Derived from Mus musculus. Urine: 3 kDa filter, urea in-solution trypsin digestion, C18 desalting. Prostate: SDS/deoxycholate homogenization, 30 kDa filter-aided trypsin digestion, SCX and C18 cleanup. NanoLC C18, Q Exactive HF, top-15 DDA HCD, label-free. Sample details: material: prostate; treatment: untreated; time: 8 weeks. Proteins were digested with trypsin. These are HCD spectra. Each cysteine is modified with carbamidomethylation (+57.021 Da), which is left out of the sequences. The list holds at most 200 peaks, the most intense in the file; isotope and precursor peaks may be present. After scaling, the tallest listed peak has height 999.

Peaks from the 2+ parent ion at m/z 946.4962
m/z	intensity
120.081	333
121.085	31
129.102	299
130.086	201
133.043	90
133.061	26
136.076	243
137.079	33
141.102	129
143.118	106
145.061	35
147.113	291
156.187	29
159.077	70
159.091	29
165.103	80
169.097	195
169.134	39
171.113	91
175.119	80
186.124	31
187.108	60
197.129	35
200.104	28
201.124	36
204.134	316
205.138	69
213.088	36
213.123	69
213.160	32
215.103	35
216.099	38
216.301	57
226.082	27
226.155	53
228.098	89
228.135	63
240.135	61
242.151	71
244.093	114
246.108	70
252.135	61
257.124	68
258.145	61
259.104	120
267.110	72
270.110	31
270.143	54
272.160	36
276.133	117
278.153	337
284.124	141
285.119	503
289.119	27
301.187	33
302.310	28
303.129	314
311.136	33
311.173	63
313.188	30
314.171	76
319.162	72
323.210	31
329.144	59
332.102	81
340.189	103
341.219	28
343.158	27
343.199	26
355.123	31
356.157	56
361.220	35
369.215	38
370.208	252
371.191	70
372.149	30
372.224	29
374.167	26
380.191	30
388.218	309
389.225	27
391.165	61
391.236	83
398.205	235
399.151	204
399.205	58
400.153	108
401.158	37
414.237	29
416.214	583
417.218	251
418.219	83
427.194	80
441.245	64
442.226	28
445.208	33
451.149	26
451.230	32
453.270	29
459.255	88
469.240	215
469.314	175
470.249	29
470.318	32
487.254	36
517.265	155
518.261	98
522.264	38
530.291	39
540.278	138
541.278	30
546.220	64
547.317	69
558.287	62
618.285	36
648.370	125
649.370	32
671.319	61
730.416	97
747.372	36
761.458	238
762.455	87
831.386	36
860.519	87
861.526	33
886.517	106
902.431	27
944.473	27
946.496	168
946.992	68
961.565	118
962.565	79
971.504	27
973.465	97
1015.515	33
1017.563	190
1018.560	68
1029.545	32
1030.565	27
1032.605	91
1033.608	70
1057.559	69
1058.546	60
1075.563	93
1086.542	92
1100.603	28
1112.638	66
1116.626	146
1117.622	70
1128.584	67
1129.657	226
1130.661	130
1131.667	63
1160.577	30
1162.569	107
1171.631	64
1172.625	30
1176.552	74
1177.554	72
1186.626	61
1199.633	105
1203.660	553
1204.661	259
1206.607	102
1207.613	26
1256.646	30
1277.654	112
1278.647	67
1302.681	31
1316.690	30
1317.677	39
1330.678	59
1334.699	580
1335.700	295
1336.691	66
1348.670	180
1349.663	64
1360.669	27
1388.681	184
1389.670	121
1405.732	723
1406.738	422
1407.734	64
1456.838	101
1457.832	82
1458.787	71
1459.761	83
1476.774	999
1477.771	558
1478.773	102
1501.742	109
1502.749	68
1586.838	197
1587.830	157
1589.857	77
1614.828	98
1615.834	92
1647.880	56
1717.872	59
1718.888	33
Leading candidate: SGTGIAAMSVMRPELIMK
Estimated confidence: very strong, 99%
Molecular formula: C80H142N22O24S3 | Monoisotopic mass: 1890.9729 Da | Mass error: +2.6 ppm | Matched intensity: 55% | Bonds covered: 14 of 17 | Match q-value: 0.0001 | Protein match: V-type proton ATPase 16 kDa proteolipid subunit c (Atp6v0c, P63082) | Species: Mus musculus | Precursor neutral mass: 1890.978 Da | Order not fixed by the main ion series: S1-G2, P13-L15
Fragment ions:
129.102,y1-H2O
130.086,y1-NH3
143.118,int(GI-CO)
145.061,b2
147.113,y1
159.077,int(GT)
169.097,int(SV-H2O)
171.113,int(GI)
187.108,int(SV)
216.099,int(GTG)
228.098,b3-H2O
242.151,int(GIA)
246.108,b3
272.160,int(TGI)
278.153,y2
285.119,b4-H2O
303.129,b4
313.188,int(GIAA)
340.189,int(PEL)
343.199,int(TGIA)
388.218,a5
389.225,a5 iso1
391.236,y3
398.205,b5-H2O
399.205,b5-H2O iso1
416.214,b5
417.218,b5 iso1
418.219,b5 iso2
453.270,int(PELI)
459.255,a6
469.240,b6-H2O
487.254,b6
530.291,a7
540.278,b7-H2O
541.278,b7-H2O iso1
558.287,b7
671.319,b8-H2O
730.416,y6
886.517,y7
946.496,precursor++
946.992,precursor++ iso1
1017.563,y8
1018.560,y8 iso1
1116.626,y9
1117.622,y9 iso1
1162.569,b12
1186.626,y10-NH3
1203.660,y10
1204.661,y10 iso1
1316.690,y11-H2O
1317.677,y11-NH3
1334.699,y11
1335.700,y11 iso1
1405.732,y12
1406.738,y12 iso1
1407.734,y12 iso2
1476.774,y13
1477.771,y13 iso1
1478.773,y13 iso2
1501.742,b15
1502.749,b15 iso1
1586.838,a16
1587.830,a16 iso1
1589.857,y14
1614.828,b16
1615.834,b16 iso1